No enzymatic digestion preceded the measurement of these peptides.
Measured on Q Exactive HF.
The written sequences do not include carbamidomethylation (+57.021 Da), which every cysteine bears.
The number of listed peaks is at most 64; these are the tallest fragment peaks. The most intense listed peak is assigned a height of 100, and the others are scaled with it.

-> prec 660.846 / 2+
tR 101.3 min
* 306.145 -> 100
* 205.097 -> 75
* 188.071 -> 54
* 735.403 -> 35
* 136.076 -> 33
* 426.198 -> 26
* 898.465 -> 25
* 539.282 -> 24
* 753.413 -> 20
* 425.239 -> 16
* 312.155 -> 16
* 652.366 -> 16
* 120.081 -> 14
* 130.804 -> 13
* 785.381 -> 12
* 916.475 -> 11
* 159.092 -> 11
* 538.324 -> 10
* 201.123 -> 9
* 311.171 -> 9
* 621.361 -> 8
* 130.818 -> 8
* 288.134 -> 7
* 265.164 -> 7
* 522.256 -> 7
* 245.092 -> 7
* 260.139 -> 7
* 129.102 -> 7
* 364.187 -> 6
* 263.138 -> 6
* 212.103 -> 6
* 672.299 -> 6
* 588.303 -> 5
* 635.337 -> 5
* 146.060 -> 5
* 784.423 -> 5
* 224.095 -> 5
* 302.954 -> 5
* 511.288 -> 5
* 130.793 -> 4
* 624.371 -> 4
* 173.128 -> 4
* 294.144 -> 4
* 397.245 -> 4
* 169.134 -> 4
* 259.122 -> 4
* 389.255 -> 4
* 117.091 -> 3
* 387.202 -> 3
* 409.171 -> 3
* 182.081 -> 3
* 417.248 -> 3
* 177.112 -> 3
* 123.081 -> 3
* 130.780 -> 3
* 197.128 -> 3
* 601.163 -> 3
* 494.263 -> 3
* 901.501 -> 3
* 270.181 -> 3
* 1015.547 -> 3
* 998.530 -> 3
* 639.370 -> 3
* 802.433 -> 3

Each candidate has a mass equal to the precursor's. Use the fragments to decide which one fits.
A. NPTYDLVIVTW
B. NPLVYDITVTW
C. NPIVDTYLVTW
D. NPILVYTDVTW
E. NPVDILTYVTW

E: NPVDILTYVTW.

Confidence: high
Fragment assignments: 136.076 (immonium Y), 159.092 (immonium W), 169.134 (internal PV-CO), 173.128 (internal VT-CO), 197.128 (internal PV), 201.123 (internal VT), 205.097 (y1+), 212.103 (b2+), 263.138 (internal YV), 288.134 (y2-H2O+), 294.144 (b3-NH3+), 306.145 (y2+), 311.171 (b3+), 312.155 (internal PVD), 364.187 (internal TYV), 387.202 (y3-H2O+), 409.171 (b4-NH3+), 425.239 (internal PVDI), 426.198 (b4+), 511.288 (a5+), 522.256 (b5-NH3+), 538.324 (internal PVDIL), 539.282 (b5+), 624.371 (a6+), 635.337 (b6-NH3+), 639.370 (internal PVDILT), 652.366 (b6+), 735.403 (b7-H2O+), 753.413 (b7+), 898.465 (b8-H2O+), 916.475 (b8+), 1015.547 (b9+)